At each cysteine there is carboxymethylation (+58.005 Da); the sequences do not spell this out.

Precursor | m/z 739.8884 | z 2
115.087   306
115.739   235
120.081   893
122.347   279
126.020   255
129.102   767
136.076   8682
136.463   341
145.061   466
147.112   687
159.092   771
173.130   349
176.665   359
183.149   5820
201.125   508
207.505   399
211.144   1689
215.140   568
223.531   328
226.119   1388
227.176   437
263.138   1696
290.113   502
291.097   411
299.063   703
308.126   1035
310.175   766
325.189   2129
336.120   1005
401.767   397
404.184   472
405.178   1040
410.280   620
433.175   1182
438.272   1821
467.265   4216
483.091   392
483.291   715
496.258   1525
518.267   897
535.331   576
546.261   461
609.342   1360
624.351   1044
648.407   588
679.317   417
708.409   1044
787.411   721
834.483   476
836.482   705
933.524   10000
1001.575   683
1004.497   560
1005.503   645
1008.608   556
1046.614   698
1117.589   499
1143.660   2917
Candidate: N(deam)GYPIPQVIWYK - confident
Modified residues: deamidation on N1; Elemental formula: C73H103N15O18; Monoisotopic mass: 1477.7606 Da; Precursor mass error: +1.1 ppm; Backbone bonds with an ion: 9 of 11; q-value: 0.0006; Protein match: Cell surface glycoprotein MUC18 (MCAM, P43121); Measured neutral mass: 1477.762 Da; Residues whose order the peaks leave open: N1-Y3
Peak assignments:
m/z 129.102: y1-H2O
m/z 136.076: imm(Y)
m/z 145.061: a2
m/z 147.112: y1
m/z 159.092: imm(W)
m/z 183.149: int. PI-CO
m/z 211.144: int. PI
m/z 226.119: int. PQ
m/z 308.126: a3
m/z 310.175: y2
m/z 325.189: int. PQV
m/z 336.120: b3
m/z 405.178: a4
m/z 433.175: b4
m/z 438.272: int. IPQV
m/z 467.265: y7^2
m/z 496.258: y3
m/z 518.267: a5
m/z 546.261: b5
m/z 609.342: y4
m/z 624.351: int. PQVIW
m/z 648.407: int. PIPQVI
m/z 708.409: y5
m/z 836.482: y6
m/z 933.524: y7
m/z 1046.614: y8
m/z 1143.660: y9

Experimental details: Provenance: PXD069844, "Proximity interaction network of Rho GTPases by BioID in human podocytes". Origin (species): Homo sapiens. BioID proximity labelling in immortalized human podocytes with BirA-tagged RhoA, Rac1 and Cdc42 baits. Baits cover wild-type, nucleotide-free and constitutively active forms to map interactors of each nucleotide state. Conditions of this sample: material: immortalized podocytes, streptavidin pulldown; treatment: BioID bait Rac1; genotype: nucleotide-free mutant. Peptides were generated by digestion with trypsin. Note that the instrument was Orbitrap Fusion.